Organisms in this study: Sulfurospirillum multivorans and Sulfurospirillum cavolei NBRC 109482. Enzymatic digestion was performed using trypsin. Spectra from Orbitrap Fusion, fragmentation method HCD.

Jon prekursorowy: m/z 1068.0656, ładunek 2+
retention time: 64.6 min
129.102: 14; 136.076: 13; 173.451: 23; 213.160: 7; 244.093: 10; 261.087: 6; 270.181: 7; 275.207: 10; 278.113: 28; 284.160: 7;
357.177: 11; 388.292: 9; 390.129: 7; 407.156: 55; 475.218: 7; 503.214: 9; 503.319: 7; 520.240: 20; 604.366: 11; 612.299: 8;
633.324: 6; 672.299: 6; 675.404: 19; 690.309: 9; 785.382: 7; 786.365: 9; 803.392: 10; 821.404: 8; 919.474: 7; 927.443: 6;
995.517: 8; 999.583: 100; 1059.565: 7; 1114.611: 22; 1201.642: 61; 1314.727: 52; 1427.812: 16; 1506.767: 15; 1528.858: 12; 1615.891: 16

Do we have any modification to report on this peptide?
None to report.

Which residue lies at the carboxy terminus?
Lysine (K)

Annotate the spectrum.
275.207  y2 +KK
388.292  y3 +I
503.319  y4 +D
604.366  y5 +T
675.404  y6 +A
999.583  y9 +PNI
1114.611  y10 +D
1201.642  y11 +S
1314.727  y12 +L
1427.812  y13 +L
1528.858  y14 +T
1615.891  y15 +S
278.113  b2 +YN
407.156  b3 +E
520.240  b4 +L
821.404  b7 +STL
129.102  y1-H2O
261.087  b2-NH3
390.129  b3-NH3
503.214  b4-NH3
690.309  b6-H2O
803.392  b7-H2O
244.093  int. NE
357.177  int. NEL
612.299  int. PNIATD
136.076  immonium Y

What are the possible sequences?
YNELSTLLSDPNIATDIKK (99%)

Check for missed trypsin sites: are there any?
Missed cleavages: 1; C-terminal to K18.

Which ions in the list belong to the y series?
y2, y3, y4, y5, y6, y9, y10, y11, y12, y13, y14 and y15.